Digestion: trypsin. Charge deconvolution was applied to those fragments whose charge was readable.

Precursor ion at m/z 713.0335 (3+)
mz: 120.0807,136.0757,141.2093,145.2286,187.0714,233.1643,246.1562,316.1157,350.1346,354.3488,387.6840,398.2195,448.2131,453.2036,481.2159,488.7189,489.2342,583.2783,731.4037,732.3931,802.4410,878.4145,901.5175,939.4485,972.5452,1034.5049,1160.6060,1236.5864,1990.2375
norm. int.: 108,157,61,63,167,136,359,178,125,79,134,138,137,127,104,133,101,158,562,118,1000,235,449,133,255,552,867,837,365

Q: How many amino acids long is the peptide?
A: 20 residues long.

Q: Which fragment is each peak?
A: imm(F) = 120.0807; DA internal = 187.0714; a(2) = 233.1643; y(2) = 246.1562; b(3) = 398.2195; y(4) = 448.2131; b(10)++ = 583.2783; y(7) = 731.4037; y(8) = 802.4410; b(7) = 878.4145; y(9) = 901.5175; y(10) = 972.5452; b(9) = 1034.5049; y(12) = 1160.6060; b(11) = 1236.5864

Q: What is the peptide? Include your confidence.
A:
1. IFHVDEHVGMAVAGLISDAR	0.99